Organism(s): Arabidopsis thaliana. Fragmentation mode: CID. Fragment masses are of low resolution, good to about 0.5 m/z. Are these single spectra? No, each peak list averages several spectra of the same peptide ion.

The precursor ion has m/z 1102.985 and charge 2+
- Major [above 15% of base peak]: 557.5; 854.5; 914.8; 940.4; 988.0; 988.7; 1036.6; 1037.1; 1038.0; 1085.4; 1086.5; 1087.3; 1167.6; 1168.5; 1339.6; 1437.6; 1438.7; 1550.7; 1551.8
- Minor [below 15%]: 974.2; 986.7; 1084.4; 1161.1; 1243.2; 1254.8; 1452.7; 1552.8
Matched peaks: b_4 = 557.5, b_7 = 854.5, y_9 = 940.4, b_18^2+ = 1036.6, b_10-98 = 1167.6, b_10-98 isotope = 1168.5, b_12-98 = 1339.6, b_12 = 1437.6, b_12 isotope = 1438.7, b_13-98 = 1452.7, b_13 or y_15-98 = 1550.7
ID: [Dimethyl]-K[Dimethyl]KDEPAEES[Phospho]DGDLGFGLFD (good)
PTMs: dimethylation on the N-terminus, dimethylation on K1 and phosphorylation on S9 | Elemental formula: C94H142N21O38P | Share of listed intensity explained: 47% | Bond coverage: 5 of 18 | Residues whose order the peaks leave open: K1-E4, P5-E7, E8-D10, G11-D12, L13-F18